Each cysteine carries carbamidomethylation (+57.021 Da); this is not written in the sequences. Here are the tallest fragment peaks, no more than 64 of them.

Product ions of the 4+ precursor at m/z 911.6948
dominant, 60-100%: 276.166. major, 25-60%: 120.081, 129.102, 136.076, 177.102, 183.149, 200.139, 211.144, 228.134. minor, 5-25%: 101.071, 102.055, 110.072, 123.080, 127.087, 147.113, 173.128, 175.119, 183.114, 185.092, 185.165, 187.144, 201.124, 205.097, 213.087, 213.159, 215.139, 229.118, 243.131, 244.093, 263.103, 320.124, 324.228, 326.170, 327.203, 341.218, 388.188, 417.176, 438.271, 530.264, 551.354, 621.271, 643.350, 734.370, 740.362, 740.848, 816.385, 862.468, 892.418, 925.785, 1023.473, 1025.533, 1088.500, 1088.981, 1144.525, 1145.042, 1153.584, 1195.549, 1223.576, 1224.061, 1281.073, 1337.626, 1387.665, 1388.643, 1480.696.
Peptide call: GFDPLLNLVLDGTIEYMRDPDDQYKLTEDTR isolated at M+1
Conf.: 80%
Competing matches: GFDPLLN[+0.9840]LVLDGTIEYMRDPDDQYKLTEDTR (confidence 10%)
Protein: U6 snRNA-associated Sm-like protein LSm7 (LSM7, Q9UK45) | Taxon: Homo sapiens
Fragment annotation (top candidate):
y1	175.12
y2	276.17
y6	734.37
y7	862.47
y8	1025.53
y9	1153.58
y12	1480.70
y12(2+)	740.85
y16(2+)	1023.47
y18(2+)	1144.53
y20(2+)	1223.58
y21(2+)	1281.07
y22(2+)	1337.63
b2	205.10
b3	320.12
b4	417.18
b5	530.26
b6	643.35
b7-NH3	740.36
a2	177.10
int PL-CO	183.15
int DP-CO	185.09
int LV-CO	185.17
int TI-CO	187.14
int LN-CO	200.14
int LD-CO	201.12
int PL	211.14
int DP	213.09
int LV	213.16
int TI	215.14
int LN	228.13
int LD	229.12
int DQ	244.09
int FD	263.10
int PLL	324.23
int DPL	326.17
int NLV	327.20
int LLN	341.22
int PLLN	438.27
int PLLNL	551.35
imm. Q	101.07
imm. E	102.06
imm. F	120.08
imm. Y	136.08

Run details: organism=Homo sapiens. Proteins were cut into peptides with trypsin. The peptide ions were fragmented by HCD.